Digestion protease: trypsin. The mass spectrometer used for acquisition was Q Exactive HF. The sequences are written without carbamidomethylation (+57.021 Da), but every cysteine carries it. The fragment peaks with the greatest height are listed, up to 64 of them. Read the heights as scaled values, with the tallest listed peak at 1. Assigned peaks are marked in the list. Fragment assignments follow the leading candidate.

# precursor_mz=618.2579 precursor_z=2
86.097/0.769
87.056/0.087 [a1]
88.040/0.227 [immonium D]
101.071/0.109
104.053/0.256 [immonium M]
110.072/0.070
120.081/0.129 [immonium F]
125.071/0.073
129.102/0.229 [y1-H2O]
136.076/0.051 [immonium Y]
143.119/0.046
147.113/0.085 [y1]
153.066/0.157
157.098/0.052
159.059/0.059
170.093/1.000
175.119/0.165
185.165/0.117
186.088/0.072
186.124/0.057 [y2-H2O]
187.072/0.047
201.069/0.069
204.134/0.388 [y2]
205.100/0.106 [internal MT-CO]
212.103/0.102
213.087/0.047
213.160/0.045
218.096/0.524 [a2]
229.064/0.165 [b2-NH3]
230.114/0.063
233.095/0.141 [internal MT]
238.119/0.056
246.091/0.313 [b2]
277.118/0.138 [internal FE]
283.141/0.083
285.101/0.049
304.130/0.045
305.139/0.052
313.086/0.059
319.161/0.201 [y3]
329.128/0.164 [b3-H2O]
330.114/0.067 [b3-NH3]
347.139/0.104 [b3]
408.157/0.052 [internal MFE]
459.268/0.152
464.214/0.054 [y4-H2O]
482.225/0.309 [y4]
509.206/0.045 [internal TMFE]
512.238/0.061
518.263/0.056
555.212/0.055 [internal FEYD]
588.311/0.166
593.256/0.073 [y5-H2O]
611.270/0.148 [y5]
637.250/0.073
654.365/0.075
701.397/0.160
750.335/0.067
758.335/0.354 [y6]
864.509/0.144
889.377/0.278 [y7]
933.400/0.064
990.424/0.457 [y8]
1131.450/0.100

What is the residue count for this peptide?
Peptide length = 10 residues.

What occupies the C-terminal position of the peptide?
Lysine (K)

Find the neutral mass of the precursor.
1234.501 Da, from (m/z − 1.00728) × 2.

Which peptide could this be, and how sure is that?
NMTMFEYDGK
Match confidence: 99%

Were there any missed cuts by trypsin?
No missed cleavages.

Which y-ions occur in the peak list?
y1, y2, y3, y4, y5, y6, y7 and y8.

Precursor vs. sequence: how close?
A theoretical m/z of 618.2572 puts the error at +1.1 ppm.